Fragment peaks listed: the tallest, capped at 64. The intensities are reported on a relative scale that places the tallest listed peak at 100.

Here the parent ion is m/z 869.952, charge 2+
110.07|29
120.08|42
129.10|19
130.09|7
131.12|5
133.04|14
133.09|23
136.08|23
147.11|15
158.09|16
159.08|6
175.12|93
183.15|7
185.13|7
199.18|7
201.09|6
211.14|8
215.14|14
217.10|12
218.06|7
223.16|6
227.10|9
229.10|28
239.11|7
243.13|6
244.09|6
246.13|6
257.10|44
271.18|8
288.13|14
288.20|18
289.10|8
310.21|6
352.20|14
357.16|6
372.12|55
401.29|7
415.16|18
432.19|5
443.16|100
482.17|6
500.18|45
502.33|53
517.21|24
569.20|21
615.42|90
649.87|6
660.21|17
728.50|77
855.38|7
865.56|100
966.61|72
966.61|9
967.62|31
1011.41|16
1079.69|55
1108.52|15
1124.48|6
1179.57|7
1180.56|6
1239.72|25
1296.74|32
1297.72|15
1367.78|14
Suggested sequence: C[Pyro-carbamidomethyl]LDAGC[Carbamidomethyl]LTHIITLLR (0.70)
Annotated peaks:
- immonium H, 110.07
- immonium C(cam), 133.04
- y1-NH3, 158.09
- y1, 175.12
- internal-LT, 215.14
- internal-GC[Carbamidomethyl], 218.06
- a2, 229.10
- internal-TH, 239.11
- internal-DAG, 244.09
- b2, 257.10
- y2-NH3, 271.18
- y2, 288.20
- internal-AGC[Carbamidomethyl], 289.10
- internal-LTH, 352.20
- b3, 372.12
- y3, 401.29
- a4, 415.16
- internal-GC[Carbamidomethyl]LT, 432.19
- b4, 443.16
- b5-H2O, 482.17
- b5, 500.18
- y4, 502.33
- y5, 615.42
- b6, 660.21
- y6, 728.50
- y7, 865.56
- y8, 966.61
- b9, 1011.41
- y9, 1079.69
- b10, 1124.48
- y10, 1239.72
- y11, 1296.74
- y12, 1367.78

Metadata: The study covers Spodoptera frugiperda and Trichoplusia ni. Cleaved with trypsin. Fragment peaks have been charge-reduced to 1+ wherever their charge could be determined.